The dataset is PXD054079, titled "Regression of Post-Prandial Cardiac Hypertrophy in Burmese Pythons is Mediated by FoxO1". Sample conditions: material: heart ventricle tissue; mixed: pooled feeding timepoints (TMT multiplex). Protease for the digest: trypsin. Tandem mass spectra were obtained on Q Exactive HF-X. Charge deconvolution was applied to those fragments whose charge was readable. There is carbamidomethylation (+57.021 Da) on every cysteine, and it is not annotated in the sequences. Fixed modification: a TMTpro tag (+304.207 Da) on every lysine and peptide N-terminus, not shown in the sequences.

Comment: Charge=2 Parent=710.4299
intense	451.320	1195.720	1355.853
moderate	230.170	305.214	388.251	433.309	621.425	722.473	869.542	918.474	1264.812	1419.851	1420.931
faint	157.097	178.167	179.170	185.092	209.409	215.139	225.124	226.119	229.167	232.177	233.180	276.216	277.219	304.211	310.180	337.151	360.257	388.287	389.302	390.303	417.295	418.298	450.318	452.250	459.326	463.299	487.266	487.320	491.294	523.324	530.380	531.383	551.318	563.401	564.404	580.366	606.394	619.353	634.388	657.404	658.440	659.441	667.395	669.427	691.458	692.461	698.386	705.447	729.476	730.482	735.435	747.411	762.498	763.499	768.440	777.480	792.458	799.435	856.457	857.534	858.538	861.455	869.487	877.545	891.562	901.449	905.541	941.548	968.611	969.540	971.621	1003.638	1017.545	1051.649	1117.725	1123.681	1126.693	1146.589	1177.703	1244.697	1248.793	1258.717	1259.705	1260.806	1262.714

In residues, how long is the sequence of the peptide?
Residues: 7.

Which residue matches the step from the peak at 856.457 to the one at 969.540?
The match is leucine or isoleucine (L/I): gap 113.083, residue mass 113.084.

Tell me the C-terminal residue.
The residue is lysine (K).

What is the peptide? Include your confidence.
M[Oxidation]VFTGLK
Reliability: 99%

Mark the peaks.
| m/z | ion |
|---|---|
| 305.21 | tag ion |
| 433.31 | y1-H2O |
| 451.32 | y1 |
| 452.25 | b1 |
| 487.32 | b2-CH4SO |
| 523.32 | a2 |
| 551.32 | b2 |
| 564.40 | y2 |
| 621.43 | y3 |
| 634.39 | b3-CH4SO |
| 698.39 | b3 |
| 705.45 | y4-NH3 |
| 722.47 | y4 |
| 735.44 | b4-CH4SO |
| 792.46 | b5-CH4SO |
| 799.44 | b4 |
| 856.46 | b5 |
| 869.54 | y5 |
| 905.54 | b6-CH4SO |
| 941.55 | a6 |
| 968.61 | y6 |
| 969.54 | b6 |
| 1419.85 | precursor |

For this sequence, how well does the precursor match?
The error is 0.0 ppm, given a calculated m/z of 710.4299.

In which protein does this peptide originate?
Cytochrome c (LOC103054542, A0A9F2N5D5), residues 81 to 87.

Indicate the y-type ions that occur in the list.
y1, y2, y3, y4, y5 and y6.